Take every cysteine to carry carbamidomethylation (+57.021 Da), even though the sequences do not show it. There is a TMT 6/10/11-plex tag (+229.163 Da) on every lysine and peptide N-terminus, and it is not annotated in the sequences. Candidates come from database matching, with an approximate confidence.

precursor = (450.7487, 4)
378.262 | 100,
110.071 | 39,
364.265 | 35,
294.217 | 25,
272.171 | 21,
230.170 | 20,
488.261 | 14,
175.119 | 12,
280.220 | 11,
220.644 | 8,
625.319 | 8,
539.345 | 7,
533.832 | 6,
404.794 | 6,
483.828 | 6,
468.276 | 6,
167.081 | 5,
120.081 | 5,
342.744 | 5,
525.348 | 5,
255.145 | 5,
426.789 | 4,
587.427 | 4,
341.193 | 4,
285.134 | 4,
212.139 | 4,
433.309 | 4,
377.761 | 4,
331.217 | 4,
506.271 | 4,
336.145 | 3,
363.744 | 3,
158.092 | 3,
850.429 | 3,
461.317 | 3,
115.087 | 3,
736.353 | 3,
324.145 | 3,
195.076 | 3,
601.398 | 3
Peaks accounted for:
m/z 110.071: immonium H
m/z 120.081: immonium F
m/z 158.092: y1-NH3
m/z 175.119: y1
m/z 230.170: tag ion
m/z 255.145: y2-NH3
m/z 272.171: y2
m/z 285.134: int. HF
m/z 294.217: b1++
m/z 341.193: y3-H3PO4
m/z 342.744: b2++
m/z 378.262: b3++
m/z 426.789: b4++
m/z 488.261: y4-H3PO4
m/z 539.345: b6++
m/z 587.427: b1
m/z 625.319: y5-H3PO4
m/z 850.429: y7-H3PO4
Top candidate: KPAPPQHFS[Phospho]PR
Match probability: 0.99
Modified residues: phosphorylation on S9
Formula: C74[13C]8H129N20[15N]2O21P
Precursor error: +0.4 ppm
Intensity explained: 69%
Protein's organism: Homo sapiens
Neutral mass: 1798.966 Da
Residues whose order the peaks leave open: P5-Q6, H7-S9

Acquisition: This sample is of Homo sapiens origin. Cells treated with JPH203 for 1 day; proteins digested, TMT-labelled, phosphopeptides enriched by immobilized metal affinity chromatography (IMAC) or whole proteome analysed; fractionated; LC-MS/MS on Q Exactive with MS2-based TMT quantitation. Sample details: strain: HuCCT1; material: biliary tract cancer cells; extract: IMAC phosphopeptide enrichment. Proteins were proteolysed with trypsin. Instrument | Q Exactive.